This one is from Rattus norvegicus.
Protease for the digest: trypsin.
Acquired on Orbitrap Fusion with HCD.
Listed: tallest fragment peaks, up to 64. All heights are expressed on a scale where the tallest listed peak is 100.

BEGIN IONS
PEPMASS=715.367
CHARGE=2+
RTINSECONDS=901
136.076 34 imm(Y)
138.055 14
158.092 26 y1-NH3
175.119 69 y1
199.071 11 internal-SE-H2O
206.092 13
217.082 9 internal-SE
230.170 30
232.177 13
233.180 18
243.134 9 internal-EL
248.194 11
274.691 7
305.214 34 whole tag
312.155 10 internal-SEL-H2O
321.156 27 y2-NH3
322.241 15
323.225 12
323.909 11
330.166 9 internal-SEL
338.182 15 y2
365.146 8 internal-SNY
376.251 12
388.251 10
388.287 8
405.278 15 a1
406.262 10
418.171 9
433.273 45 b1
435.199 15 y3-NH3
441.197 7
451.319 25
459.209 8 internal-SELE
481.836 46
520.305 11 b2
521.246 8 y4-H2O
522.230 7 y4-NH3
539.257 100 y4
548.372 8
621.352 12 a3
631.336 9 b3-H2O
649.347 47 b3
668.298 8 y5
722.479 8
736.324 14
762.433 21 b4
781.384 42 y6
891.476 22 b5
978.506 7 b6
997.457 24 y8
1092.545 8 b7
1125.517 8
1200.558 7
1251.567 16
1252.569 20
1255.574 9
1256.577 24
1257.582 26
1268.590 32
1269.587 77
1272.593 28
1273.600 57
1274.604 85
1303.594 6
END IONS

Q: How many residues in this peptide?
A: 9 residues long.

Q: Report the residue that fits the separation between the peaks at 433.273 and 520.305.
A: Between the peaks lies a gap of 87.032, matching serine (S), for which the residue mass is 87.032.

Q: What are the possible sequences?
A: (tmtpro)-QSELESNYR
Conf.: 0.99
Competing matches: -